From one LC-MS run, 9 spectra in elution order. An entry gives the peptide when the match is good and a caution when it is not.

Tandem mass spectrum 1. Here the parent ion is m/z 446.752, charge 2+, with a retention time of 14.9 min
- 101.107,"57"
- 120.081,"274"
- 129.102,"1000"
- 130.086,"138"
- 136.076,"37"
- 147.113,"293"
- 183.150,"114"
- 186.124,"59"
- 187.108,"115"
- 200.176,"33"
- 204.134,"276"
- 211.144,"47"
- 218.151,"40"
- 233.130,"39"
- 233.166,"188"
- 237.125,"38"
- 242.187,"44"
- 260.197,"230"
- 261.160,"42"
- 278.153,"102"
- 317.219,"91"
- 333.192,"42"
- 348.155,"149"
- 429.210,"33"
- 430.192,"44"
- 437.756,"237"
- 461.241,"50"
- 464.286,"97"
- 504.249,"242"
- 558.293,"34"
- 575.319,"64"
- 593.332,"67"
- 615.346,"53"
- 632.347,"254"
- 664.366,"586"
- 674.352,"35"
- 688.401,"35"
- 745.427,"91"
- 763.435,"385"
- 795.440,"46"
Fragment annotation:
147.113  y1 +K
278.153  y2 +M
504.249  y4 +PE
632.347  y5 +K
745.427  y6 +L
261.160  b2 +FL
615.346  b5 +KPE
129.102  y1-18
130.086  y1-17
233.166  a2
101.107  immonium K
120.081  immonium F
Best candidate: FLKPEMK, very strong
From protein: 4Fe-4S ferredoxin-type domain-containing protein (Celly_2604, F0R9S6); Precursor neutral mass: 891.489 Da

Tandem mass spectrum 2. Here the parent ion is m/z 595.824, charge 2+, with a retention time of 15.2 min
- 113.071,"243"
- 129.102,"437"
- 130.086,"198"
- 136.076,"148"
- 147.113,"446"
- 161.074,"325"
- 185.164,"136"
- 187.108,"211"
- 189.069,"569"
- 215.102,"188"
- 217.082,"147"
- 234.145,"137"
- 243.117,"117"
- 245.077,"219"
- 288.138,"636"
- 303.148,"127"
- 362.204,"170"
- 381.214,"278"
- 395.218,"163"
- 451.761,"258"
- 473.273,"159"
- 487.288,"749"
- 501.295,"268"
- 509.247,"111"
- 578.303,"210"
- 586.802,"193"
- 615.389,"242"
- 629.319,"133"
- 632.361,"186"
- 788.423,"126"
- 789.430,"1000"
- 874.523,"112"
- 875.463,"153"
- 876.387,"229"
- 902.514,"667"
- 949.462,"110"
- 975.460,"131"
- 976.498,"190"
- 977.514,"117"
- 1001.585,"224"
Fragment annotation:
147.113  y1 +K
949.462  y8
129.102  y1-18
130.086  y1-17
136.076  immonium Y
Best candidate: KLMNLSGYHK, weak
Precursor neutral mass: 1189.633 Da

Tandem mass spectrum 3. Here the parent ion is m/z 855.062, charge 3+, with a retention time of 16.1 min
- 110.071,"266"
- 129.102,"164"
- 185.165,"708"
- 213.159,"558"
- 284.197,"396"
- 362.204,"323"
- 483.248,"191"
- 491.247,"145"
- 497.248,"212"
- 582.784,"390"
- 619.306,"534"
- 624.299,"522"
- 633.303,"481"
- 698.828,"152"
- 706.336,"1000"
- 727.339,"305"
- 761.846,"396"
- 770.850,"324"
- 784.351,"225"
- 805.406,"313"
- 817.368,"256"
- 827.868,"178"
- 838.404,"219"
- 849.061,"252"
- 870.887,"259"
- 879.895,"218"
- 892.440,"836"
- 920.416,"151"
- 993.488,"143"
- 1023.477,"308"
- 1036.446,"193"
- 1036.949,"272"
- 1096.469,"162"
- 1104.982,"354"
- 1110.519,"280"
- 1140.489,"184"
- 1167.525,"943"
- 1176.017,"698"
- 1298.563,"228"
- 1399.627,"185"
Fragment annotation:
362.204  y3 +SQK
491.247  y4 +E
619.306  y6 +GA
706.336  y7 +S
805.406  y8 +V
892.440  y9 +S
1023.477  y10 +M
1110.519  y11 +S
1167.525  y12 +G
1298.563  y13 +M
1399.627  y14 +T
1036.446  y20(2+)
1104.982  y21(2+) +H
1140.489  y22(2+) +A
1176.017  y23(2+) +A
817.368  y24(3+) +V
213.159  b2 +IV
284.197  b3 +A
993.488  b9
497.248  b9(2+)
582.784  b11(2+) +GN
633.303  b12(2+) +T
698.828  b13(2+) +M
727.339  b14(2+) +G
770.850  b15(2+) +S
879.895  b17(2+) +MS
1036.949  b21(2+)
129.102  y1-18
1096.469  y21-17(2+)
624.299  b12-18(2+)
761.846  b15-18(2+)
827.868  b16-17(2+)
870.887  b17-18(2+)
920.416  b18-18(2+)
185.165  a2
849.061  precursor-18(3+)
110.071  immonium H
Best candidate: IVAAHNSYHGNTMGSMSVSGAESQK, very strong
From protein: Acetylornithine transaminase (Celly_0281, F0RH78); Precursor neutral mass: 2562.164 Da

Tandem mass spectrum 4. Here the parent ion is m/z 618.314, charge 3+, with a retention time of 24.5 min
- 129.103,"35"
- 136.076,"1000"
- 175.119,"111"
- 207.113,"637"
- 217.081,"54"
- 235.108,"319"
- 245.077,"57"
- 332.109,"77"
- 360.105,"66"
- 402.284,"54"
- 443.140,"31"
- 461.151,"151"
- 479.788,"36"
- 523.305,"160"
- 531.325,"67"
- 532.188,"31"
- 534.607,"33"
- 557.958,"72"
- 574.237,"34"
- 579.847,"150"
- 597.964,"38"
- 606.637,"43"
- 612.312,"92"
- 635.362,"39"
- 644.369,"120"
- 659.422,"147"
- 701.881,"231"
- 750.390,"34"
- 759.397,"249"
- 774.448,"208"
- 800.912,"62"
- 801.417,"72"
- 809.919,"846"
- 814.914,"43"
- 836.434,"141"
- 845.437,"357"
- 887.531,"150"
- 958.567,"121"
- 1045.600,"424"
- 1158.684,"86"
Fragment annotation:
175.119  y1 +R
402.284  y3 +VK
531.325  y4 +E
659.422  y5 +K
774.448  y6 +D
887.531  y7 +I
958.567  y8 +A
479.788  y8(2+)
1045.600  y9 +S
523.305  y9(2+)
1158.684  y10 +I
579.847  y10(2+)
644.369  y11(2+) +E
701.881  y12(2+) +D
759.397  y13(2+) +D
809.919  y14(2+) +T
845.437  y15(2+) +A
235.108  b2 +YA
635.362  y11-18(2+)
750.390  y13-18(2+)
800.912  y14-18(2+)
836.434  y15-18(2+)
207.113  a2
612.312  precursor-18(3+)
217.081  int. TD
245.077  int. DE
332.109  int. TDD
360.105  int. DDE
461.151  int. TDDE
136.076  immonium Y
801.417  y14-18(2+) isotope
Best candidate: YATDDEISAIDKEVKR, very strong
From protein: Pyruvate dehydrogenase E1 component subunit alpha (pdhA, F0REB7); Precursor neutral mass: 1851.920 Da

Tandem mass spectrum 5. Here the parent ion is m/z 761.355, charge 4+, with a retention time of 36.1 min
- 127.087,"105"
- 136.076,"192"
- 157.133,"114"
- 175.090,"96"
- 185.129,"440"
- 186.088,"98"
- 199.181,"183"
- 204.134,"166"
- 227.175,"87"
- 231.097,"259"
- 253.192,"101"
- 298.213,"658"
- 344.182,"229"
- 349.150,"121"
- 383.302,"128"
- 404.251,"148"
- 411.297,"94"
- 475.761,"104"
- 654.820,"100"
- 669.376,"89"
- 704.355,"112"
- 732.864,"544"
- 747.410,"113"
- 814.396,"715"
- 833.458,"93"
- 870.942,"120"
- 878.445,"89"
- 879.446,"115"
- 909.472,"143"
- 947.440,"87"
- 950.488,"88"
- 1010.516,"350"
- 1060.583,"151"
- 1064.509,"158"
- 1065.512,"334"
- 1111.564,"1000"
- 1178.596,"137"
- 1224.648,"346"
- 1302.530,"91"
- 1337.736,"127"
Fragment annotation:
475.761  y8(2+)
654.820  y11(2+) +END
704.355  y12(2+) +V
732.864  y13(2+) +G
814.396  y14(2+) +Y
870.942  y15(2+) +I
947.440  y25(3+)
1302.530  b12
175.090  a2
136.076  immonium Y
Best candidate: AMSAYDKDFSDAIYGVENDGRYVTQAR, strong
From protein: Nicotinamide mononucleotide adenylyltransferase (Celly_2735, F0RAI9); Precursor neutral mass: 3041.391 Da
Likely also present: IALITTDNYLSIGK/2 at m/z 761.43, with b2 185.129, y2 204.134, b3 298.213, y4 404.251, b4 411.297, y8 909.472, y9 1010.516, y10 1111.564, y11 1224.648, y12 1337.736

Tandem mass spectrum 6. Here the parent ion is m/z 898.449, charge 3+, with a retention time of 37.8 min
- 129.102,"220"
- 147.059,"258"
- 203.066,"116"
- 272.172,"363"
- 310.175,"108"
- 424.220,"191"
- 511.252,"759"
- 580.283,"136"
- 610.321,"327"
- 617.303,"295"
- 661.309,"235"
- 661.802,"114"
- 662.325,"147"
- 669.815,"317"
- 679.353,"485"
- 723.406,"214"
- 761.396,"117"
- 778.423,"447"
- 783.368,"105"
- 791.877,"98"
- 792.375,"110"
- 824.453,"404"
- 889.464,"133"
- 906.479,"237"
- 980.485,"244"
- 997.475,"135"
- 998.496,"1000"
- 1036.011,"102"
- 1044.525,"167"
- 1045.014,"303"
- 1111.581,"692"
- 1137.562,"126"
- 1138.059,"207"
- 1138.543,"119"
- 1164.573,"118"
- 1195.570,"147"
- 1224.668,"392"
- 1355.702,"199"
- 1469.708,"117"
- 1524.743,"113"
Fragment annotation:
310.175  y2 +YK
424.220  y3 +N
511.252  y4 +S
610.321  y5 +V
723.406  y6 +L
824.453  y7 +T
998.496  y8 +C[+71.0371]
1111.581  y9 +L
1224.668  y10 +L
1355.702  y11 +M
580.283  b6
679.353  b7 +V
778.423  b8 +V
906.479  b9 +Q
1164.573  b12 +SGN
669.815  b13(2+) +C[+71.0371]
791.877  b15(2+) +ML
129.102  y1-18
980.485  y8-18
662.325  b7-17
761.396  b8-17
661.309  b13-17(2+)
783.368  b15-17(2+)
792.375  b15(2+) isotope
Best candidate: QAHGSVVVQSGNC[+71.0371]MLLC[+71.0371]TLVSNYK, strong
From protein: Polyribonucleotide nucleotidyltransferase (pnp, F0RB86); Precursor neutral mass: 2692.325 Da

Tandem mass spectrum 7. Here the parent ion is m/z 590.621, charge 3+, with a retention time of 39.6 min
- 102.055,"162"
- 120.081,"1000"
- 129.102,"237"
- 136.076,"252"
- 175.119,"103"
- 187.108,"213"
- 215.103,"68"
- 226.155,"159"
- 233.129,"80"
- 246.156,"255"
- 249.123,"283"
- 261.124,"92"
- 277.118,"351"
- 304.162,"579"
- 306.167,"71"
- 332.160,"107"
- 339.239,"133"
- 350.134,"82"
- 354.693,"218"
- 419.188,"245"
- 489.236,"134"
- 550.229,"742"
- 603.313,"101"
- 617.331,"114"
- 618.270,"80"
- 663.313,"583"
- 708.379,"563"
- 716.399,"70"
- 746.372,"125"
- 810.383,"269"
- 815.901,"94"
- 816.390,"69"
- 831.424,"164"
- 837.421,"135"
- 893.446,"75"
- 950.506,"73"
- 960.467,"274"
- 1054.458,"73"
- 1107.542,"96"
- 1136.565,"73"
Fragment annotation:
175.119  y1 +R
304.162  y2 +E
419.188  y3 +D
550.229  y4 +M
663.313  y5 +L
332.160  y5(2+)
810.383  y6 +F
1054.458  y8 +DE
215.103  b2 +DV
603.313  b5 +KPY
716.399  b6 +L
831.424  b7 +D
960.467  b8 +E
1107.542  b9 +F
187.108  a2
226.155  int. KP
233.129  int. PY-28
249.123  int. EF-28
261.124  int. PY
277.118  int. EF
489.236  int. PYLD
102.055  immonium E
120.081  immonium F
136.076  immonium Y
Best candidate: DVKPYLDEFLMDER, very strong
From protein: Ferrochelatase (hemH, F0R9N5); Precursor neutral mass: 1768.841 Da

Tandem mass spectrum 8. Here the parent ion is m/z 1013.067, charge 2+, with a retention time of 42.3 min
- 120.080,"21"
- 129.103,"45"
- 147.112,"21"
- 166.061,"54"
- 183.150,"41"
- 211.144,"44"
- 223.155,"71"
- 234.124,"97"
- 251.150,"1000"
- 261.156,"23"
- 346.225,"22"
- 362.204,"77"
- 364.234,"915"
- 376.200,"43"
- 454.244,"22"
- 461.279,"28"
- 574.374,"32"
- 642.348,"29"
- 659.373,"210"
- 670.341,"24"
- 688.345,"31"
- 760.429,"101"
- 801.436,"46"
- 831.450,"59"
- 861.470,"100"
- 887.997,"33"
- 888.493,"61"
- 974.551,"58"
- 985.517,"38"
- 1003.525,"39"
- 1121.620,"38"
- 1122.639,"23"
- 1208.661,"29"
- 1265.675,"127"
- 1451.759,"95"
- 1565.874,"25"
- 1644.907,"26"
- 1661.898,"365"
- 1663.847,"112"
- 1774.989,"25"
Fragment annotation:
147.112  y1 +K
261.156  y2 +N
362.204  y3 +T
659.373  y6 +PTV
760.429  y7 +T
861.470  y8 +T
974.551  y9 +I
1121.620  y10 +F
1208.661  y11 +S
1265.675  y12 +G
1451.759  y13 +W
1661.898  y15 +PI
831.450  y15(2+)
1774.989  y16 +I
887.997  y16(2+)
251.150  b2 +LH
364.234  b3 +I
461.279  b4 +P
574.374  b5 +I
129.103  y1-18
642.348  y6-17
346.225  b3-18
223.155  a2
183.150  int. IP-28
211.144  int. IP
454.244  int. PIWG
688.345  int. PIWGSF
120.080  immonium F
888.493  y16(2+) isotope
Best candidate: LHIPIWGSFITTPTVTNK, very strong
From protein: Beta-galactosidase (Celly_0405, F0RIB4); Precursor neutral mass: 2024.119 Da

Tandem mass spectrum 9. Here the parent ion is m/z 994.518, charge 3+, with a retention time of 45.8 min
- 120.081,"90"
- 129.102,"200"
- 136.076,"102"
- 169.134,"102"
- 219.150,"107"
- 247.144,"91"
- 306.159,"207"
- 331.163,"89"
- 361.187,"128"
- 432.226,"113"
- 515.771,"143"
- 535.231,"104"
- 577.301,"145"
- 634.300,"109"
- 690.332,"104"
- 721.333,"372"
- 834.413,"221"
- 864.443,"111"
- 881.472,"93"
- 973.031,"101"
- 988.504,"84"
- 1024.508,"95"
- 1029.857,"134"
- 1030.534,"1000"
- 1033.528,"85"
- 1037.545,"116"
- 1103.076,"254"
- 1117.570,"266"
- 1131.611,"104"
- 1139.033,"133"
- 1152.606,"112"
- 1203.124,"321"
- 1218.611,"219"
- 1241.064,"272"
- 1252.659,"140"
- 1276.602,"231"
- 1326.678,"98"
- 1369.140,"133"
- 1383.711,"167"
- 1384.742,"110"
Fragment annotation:
881.472  y8
1131.611  y10 +HL
973.031  y18(2+)
1037.545  y19(2+) +E
1103.076  y20(2+) +M
1152.606  y21(2+) +V
1203.124  y22(2+) +T
1252.659  y23(2+) +V
1383.711  y25(2+) +DF
331.163  b3 +SKD
577.301  b5 +FV
129.102  y1-18
864.443  y8-17
988.504  precursor-18(3+)
120.081  immonium F
136.076  immonium Y
Best candidate: SKDFVTVMETAQSLALEHLGLTDKGYK, strong
From protein: Phosphoserine aminotransferase (serC, F0RCS5); Precursor neutral mass: 2980.532 Da

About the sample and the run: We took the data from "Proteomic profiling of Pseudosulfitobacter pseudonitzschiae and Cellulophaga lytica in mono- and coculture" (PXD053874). Organisms in this study: Cellulophaga lytica and Pseudosulfitobacter pseudonitzschiae. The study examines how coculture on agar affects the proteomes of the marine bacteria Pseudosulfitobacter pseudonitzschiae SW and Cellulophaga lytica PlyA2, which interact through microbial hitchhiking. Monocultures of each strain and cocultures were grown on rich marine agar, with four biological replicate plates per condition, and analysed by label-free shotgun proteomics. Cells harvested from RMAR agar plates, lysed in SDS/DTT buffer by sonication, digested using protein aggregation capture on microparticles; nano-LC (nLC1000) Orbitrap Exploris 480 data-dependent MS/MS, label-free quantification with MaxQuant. Sample details: material: cells from agar colonies; medium: RMAR agar (1.2% agar). Proteolytic enzyme: trypsin. Acquisition details: instrument Orbitrap Exploris 480, fragmentation HCD.